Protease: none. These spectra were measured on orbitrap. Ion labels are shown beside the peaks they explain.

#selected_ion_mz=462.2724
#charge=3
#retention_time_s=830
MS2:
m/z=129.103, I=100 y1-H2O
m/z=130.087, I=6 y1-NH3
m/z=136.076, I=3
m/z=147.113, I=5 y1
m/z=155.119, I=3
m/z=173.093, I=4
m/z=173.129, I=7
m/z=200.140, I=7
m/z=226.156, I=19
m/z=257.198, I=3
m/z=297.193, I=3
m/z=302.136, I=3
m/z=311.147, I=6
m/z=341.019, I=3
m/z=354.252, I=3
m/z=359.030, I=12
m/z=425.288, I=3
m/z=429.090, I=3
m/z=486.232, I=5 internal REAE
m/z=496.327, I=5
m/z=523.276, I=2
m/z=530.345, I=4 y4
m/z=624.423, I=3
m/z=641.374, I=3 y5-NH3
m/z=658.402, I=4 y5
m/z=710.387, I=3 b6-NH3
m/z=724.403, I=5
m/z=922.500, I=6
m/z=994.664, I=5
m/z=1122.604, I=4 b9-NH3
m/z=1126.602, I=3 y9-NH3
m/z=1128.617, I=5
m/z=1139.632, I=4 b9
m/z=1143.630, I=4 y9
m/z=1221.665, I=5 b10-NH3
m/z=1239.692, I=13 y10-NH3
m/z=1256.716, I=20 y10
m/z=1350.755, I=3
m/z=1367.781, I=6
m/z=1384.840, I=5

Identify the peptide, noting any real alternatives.
KLREAEQQRVK
Assignment confidence: near certain, 98%
Close rivals: none close